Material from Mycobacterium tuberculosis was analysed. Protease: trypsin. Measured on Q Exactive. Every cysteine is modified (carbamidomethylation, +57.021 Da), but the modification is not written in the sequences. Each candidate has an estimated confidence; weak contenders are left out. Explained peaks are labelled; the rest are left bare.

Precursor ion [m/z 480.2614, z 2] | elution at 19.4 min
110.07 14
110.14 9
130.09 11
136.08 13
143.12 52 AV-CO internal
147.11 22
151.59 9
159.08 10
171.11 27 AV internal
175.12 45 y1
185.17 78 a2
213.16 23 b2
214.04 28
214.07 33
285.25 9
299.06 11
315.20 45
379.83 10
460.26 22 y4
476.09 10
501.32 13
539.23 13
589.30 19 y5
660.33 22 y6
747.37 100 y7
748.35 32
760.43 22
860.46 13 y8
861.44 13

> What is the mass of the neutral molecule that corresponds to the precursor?
958.508 Da = 2 × (m/z − 1.00728).

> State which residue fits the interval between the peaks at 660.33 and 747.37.
The two peaks differ by 87.04; this matches serine (S), residue mass 87.03.

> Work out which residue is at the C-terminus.
Arginine, symbol R.

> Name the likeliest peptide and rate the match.
VLSAEAVDR (0.99)